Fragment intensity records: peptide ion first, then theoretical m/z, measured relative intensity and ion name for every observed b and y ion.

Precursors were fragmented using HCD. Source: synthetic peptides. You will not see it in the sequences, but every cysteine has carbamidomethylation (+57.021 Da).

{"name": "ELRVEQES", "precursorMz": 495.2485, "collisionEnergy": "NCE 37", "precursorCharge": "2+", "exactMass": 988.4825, "productMz": [106.050, 399.235, 498.303, 627.346, 747.363, 755.405, 884.447], "intensity": [77, 34, 21, 100, 8, 79, 13], "ion": ["y_1", "b_3", "b_4", "b_5", "y_6", "b_6", "b_7"]}

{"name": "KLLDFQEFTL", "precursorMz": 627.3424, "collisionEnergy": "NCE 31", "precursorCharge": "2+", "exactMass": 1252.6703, "productMz": [132.102, 233.150, 242.186, 355.270, 380.218, 437.737, 470.297, 561.795, 617.366, 745.424, 874.467, 1021.535, 1122.583], "intensity": [49, 100, 7, 25, 4, 7, 21, 17, 23, 40, 99, 55, 18], "ion": ["y_1", "y_2", "b_2", "b_3", "y_3", "b_7++", "b_4", "b_9++", "b_5", "b_6", "b_7", "b_8", "b_9"]}

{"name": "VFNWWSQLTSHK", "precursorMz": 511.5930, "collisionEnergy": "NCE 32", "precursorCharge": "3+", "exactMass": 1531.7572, "productMz": [147.113, 247.144, 284.172, 361.187, 371.204, 472.251, 493.756, 547.266, 585.336, 586.796, 643.817, 713.394, 717.352, 800.426, 986.505, 1172.585], "intensity": [11, 24, 18, 15, 18, 41, 8, 6, 42, 18, 17, 17, 12, 100, 80, 13], "ion": ["y_1", "b_2", "y_2", "b_3", "y_3", "y_4", "y_8++", "b_4", "y_5", "y_9++", "y_10++", "y_6", "y_11++", "y_7", "y_8", "y_9"]}

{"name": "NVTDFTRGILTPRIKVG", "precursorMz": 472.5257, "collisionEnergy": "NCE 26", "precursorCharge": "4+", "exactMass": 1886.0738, "productMz": [175.108, 214.119, 385.748, 403.931, 437.614, 442.290, 486.637, 524.979, 527.343, 558.661, 591.684, 669.441, 729.451, 770.488, 786.965], "intensity": [4, 6, 1, 2, 6, 2, 11, 16, 1, 100, 8, 5, 4, 4, 3], "ion": ["y_2", "b_2", "y_7++", "y_11+++", "y_12+++", "y_8++", "y_13+++", "y_14+++", "y_10++", "y_15+++", "y_16+++", "y_6", "y_13++", "y_7", "y_14++"]}